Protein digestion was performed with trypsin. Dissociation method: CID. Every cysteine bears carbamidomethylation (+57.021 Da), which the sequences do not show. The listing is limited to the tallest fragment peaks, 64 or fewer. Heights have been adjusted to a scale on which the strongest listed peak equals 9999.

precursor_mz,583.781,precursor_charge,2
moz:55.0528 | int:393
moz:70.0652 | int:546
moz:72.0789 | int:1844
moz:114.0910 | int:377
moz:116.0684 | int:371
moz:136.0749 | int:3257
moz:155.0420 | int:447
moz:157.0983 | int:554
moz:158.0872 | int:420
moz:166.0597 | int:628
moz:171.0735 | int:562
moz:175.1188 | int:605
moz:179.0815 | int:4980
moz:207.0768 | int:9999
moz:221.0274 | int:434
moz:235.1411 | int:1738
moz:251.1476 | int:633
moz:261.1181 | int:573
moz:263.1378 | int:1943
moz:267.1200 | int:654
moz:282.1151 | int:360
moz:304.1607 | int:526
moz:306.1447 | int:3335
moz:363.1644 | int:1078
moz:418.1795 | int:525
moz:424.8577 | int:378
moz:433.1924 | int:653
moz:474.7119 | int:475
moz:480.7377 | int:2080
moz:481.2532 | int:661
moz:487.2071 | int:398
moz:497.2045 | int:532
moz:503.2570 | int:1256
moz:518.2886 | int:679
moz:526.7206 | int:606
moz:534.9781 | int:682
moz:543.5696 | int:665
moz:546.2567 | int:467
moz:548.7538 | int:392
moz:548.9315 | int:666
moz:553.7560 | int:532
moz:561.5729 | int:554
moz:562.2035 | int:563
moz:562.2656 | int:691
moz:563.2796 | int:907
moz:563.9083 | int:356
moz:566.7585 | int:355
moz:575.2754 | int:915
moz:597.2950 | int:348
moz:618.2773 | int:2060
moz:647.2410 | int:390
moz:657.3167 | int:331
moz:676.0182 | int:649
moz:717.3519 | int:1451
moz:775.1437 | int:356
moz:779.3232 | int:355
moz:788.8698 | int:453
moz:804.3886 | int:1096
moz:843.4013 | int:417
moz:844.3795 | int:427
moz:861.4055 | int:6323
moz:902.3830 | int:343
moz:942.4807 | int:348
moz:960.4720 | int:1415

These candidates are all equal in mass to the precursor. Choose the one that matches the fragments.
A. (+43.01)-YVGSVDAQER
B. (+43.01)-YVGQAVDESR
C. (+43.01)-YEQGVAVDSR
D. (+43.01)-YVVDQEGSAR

A.

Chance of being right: 0.85
Peaks accounted for: {"b_1": 207.0768, "y_8": 861.4055, "a_1": 179.0815, "b_2": 306.1447, "Imm-Y": 136.0749, "y_9^2+": 480.7377, "y_5": 618.2773, "Imm-V": 72.0789, "y_6": 717.3519, "y_9": 960.4720, "y_4": 503.2570, "y_7": 804.3886, "b_3": 363.1644, "y_1": 175.1188, "VG internal": 157.0983, "y_2": 304.1607, "y_8-NH3": 844.3795, "y_8-H2O": 843.4013}